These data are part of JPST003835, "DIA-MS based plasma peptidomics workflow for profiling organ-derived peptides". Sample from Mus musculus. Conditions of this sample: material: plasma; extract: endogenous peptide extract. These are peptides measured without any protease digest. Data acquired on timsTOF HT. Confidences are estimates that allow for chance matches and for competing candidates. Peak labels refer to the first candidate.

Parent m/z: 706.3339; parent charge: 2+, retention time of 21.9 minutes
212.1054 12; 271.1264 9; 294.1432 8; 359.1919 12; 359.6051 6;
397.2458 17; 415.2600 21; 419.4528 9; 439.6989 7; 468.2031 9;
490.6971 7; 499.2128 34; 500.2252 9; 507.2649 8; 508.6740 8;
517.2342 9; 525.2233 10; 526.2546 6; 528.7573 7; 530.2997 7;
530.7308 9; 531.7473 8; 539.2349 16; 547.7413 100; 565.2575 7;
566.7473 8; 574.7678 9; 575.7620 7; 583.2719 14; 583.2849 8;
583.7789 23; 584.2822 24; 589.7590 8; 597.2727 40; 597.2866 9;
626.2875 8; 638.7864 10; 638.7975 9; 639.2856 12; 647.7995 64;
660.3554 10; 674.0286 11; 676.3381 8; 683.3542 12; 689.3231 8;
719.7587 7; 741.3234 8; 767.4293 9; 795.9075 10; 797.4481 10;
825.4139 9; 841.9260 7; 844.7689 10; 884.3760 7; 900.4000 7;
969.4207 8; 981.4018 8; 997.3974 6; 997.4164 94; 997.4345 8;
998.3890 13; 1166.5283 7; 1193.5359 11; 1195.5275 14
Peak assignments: 415.2600: y4, 997.4164: b10, 499.2128: b10(2+), 547.7413: b11(2+) +P, 1193.5359: b12 +V, 597.2727: b12(2+), 647.7995: b13(2+) +T, 397.2458: y4-H2O, 490.6971: b10-NH3(2+), 539.2349: b11-NH3(2+), 638.7864: b13-H2O(2+), 639.2856: b13-NH3(2+), 969.4207: a10, 212.1054: internal-NP
Proposed peptide: TDGLHNMGGNPVTV
Est. probability: 0.90
Modified residues: none
Formula: C58H94N18O21S
Error: -2.1 ppm
Matched intensity: 49%
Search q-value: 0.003
Measured neutral mass: 1410.653 Da
Residues the ladder does not order: T1-N10